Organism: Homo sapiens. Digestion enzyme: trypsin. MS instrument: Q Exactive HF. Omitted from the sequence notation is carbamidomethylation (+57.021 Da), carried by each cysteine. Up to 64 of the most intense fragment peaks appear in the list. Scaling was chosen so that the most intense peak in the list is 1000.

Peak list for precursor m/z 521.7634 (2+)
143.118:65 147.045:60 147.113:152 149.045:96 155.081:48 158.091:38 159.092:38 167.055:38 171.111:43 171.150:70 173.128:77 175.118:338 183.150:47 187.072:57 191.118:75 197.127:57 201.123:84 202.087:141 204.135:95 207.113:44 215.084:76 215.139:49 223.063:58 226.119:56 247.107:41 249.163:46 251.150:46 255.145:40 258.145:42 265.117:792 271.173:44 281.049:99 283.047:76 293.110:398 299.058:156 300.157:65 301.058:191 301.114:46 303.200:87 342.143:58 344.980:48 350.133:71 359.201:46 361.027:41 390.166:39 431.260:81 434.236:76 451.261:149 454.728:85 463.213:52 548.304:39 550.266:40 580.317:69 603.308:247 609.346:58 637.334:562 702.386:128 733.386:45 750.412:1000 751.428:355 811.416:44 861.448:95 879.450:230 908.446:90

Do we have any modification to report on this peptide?
No reportable modification.

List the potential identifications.
YELGEYIR
Reliability: 0.99

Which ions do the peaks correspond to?
internal-LG-CO	143.12
y1-NH3	158.09
internal-LG	171.11
y1	175.12
internal-GE	187.07
a2	265.12
y2-NH3	271.17
b2	293.11
internal-GEY	350.13
y3-NH3	434.24
y3	451.26
b4	463.21
y4	580.32
y5	637.33
y6-NH3	733.39
y6	750.41
y7-H2O	861.45
y7	879.45

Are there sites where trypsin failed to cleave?
Missed sites: 0.

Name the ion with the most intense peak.
m/z 750.412 is identified as y6, representing the last 6 residues (LGEYIR), charge 1+.

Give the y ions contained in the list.
y1, y3, y4, y5, y6 and y7.

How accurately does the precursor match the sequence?
-0.8 ppm, based on a calculated m/z of 521.7638.